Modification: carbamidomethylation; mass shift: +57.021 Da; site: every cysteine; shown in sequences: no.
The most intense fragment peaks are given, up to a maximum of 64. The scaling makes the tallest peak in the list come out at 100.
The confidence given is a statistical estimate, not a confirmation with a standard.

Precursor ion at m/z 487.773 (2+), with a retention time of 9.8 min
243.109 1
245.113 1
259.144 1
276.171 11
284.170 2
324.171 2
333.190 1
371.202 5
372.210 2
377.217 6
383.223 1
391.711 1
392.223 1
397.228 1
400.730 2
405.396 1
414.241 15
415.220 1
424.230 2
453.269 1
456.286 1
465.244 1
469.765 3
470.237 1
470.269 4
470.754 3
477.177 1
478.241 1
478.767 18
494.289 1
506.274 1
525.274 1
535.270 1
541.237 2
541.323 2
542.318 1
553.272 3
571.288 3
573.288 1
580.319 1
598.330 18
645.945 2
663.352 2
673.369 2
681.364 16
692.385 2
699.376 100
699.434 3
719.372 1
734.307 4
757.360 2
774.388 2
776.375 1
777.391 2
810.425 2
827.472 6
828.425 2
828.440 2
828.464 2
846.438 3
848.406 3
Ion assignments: b2-NH3 = 259.144; b2 = 276.171; y2 = 284.170; y3 = 371.202; b3 = 377.217; y8++ = 414.241; y4 = 470.269; p-H2O++ = 478.767; y6-H2O = 580.319; y6 = 598.330; b7-H2O = 673.369; y7-H2O = 681.364; y7 = 699.376; b8-H2O = 810.425; y8 = 827.472; b8 = 828.440
Top candidate: FKTGAVSHK 0.99
Modified residues: none; Chemical formula: C44H71N13O12; Matched intensity: 73%

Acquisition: The sample was prepared from Flavobacterium sp. F52. Sample details: strain: DSM2064 (UW101); material: whole cells; medium: minimal A medium with glucose. Protease: trypsin. Acquisition instrument: Orbitrap Fusion.